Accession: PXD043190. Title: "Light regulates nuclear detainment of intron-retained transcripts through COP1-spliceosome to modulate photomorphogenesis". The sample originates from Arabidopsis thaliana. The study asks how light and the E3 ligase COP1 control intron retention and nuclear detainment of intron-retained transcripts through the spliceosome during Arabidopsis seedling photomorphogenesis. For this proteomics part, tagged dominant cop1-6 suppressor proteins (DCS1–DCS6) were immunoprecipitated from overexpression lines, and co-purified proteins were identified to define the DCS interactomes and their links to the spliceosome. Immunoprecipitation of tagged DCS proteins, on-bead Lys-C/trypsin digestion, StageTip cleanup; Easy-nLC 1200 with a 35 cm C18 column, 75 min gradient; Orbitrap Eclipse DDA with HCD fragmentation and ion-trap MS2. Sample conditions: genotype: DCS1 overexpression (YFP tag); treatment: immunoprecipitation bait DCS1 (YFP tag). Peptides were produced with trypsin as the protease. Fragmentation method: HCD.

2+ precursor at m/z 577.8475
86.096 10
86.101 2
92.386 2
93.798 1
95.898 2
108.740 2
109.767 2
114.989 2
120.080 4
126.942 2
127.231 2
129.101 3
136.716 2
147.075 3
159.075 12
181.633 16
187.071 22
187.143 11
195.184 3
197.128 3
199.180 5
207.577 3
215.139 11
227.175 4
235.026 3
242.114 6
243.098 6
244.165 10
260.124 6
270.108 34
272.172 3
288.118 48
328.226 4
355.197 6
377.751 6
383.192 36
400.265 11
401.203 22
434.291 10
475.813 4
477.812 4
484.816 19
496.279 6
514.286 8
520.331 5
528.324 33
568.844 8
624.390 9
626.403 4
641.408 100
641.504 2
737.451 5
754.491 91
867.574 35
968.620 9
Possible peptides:
1. DATLILQRPK (99%)
PTMs: none
Formula: C51H91N15O15
Backbone bonds with an ion: 8 of 9
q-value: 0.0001
Ions assigned: imm L/I at 86.096, y(1)-H2O at 129.101, a(2) at 159.075, b(2) at 187.071, TL-CO internal at 187.143, TL-H2O internal at 197.128, LI-CO internal at 199.180, TL internal at 215.139, LI internal at 227.175, y(2) at 244.165, a(3) at 260.124, b(3)-H2O at 270.108, b(3) at 288.118, y(6) 2+ at 377.751, b(4)-H2O at 383.192, y(3) at 400.265, b(4) at 401.203, y(7) 2+ at 434.291, y(8)-H2O 2+ at 475.813, y(8) 2+ at 484.816, b(5)-H2O at 496.279, b(5) at 514.286, y(9) 2+ at 520.331, y(4) at 528.324, parent-H2O 2+ at 568.844, y(5) at 641.408, y(6) at 754.491, y(7) at 867.574, y(8) at 968.620